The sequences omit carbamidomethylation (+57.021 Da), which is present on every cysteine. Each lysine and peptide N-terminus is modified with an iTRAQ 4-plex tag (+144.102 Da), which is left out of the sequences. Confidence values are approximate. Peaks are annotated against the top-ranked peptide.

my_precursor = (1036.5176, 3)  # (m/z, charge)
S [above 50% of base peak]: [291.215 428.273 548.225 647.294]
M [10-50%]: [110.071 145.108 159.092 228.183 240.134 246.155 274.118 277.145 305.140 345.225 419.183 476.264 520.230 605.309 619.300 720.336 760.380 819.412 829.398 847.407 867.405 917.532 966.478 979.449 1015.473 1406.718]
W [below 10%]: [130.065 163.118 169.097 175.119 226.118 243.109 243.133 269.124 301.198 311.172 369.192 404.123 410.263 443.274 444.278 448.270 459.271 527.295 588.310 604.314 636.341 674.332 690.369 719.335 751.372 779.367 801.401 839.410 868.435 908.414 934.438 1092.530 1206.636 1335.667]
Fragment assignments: imm(H) (110.071), intact tag (145.108), imm(W) (159.092), int(NQ) (243.109), int(LE) (243.133), int(SW) (274.118), a1 (277.145), y1 (291.215), b1 (305.140), y2-H2O (410.263), b2 (419.183), y2 (428.273), a3 (520.230), b3 (548.225), int(AEKD) (588.310), a4 (619.300), b4 (647.294), y4 (690.369), b5 (760.380), y5-H2O (801.401), y5 (819.412), b6-H2O (829.398), b6 (847.407), y6 (934.438), b7-H2O (1015.473), y7 (1206.636), y8 (1335.667), y9 (1406.718)
Call: CNEVLSWLEANQLAEKDEFDHK, 0.99
Chemical formula: C128[13C]9H211N34[15N]3O43S; Precursor mass error: -2.7 ppm; Share of listed intensity explained: 63%; Bond coverage: 14 of 21; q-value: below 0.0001; Measured neutral mass: 3106.531 Da; Residues the ladder does not order: W7-L13, F19-D20

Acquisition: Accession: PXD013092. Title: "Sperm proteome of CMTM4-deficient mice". Biological source: Mus musculus. Peptides were generated by digestion with trypsin. Data were collected on Q Exactive.